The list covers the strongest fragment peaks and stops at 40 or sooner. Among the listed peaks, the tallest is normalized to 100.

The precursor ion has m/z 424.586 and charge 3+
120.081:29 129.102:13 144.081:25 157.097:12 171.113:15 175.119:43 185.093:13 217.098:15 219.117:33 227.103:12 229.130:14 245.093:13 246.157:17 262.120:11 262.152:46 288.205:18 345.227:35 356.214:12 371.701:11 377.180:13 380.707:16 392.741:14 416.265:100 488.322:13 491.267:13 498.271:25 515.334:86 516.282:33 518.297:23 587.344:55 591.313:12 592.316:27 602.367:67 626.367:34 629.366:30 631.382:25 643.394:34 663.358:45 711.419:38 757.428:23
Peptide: KNVSSIQVAVAR
Confidence in the match: confident, 99%
Modifications: none; Calculated mass: 1270.7357 Da; Cleavages seen: 7 of 11; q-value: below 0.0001; Source protein: K Homology domain-containing protein (vgln-1, Q17832); Location: 277-288
Matched peaks:
120.081 29 ?
129.102 13 ?
144.081 25 ?
157.097 12 ?
171.113 15 int VA
175.119 43 y(1)+
185.093 13 ?
217.098 15 ?
219.117 33 ?
227.103 12 ?
229.130 14 y(2)-NH3+
245.093 13 ?
246.157 17 y(2)+
262.120 11 ?
262.152 46 ?
288.205 18 ?
345.227 35 y(3)+
356.214 12 ?
371.701 11 ?
377.180 13 ?
380.707 16 ?
392.741 14 ?
416.265 100 y(4)+
488.322 13 ?
491.267 13 ?
498.271 25 b(5)-H2O+
515.334 86 y(5)+
516.282 33 b(5)+
518.297 23 ?
587.344 55 ?
591.313 12 ?
592.316 27 ?
602.367 67 ?
626.367 34 y(6)-NH3+
629.366 30 b(6)+
631.382 25 ?
643.394 34 y(6)+
663.358 45 ?
711.419 38 ?
757.428 23 b(7)+

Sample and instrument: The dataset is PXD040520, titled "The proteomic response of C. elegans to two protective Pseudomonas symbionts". Organism(s): Caenorhabditis elegans. Sample conditions: material: whole body; genotype: wild type; treatment: Pseudomonas lurida MYb11; time: 12 h post L4 (young adult); medium: peptone-free medium plates. enzyme=trypsin. The mass spectrometer used was Orbitrap Fusion Lumos, with HCD as the fragmentation method.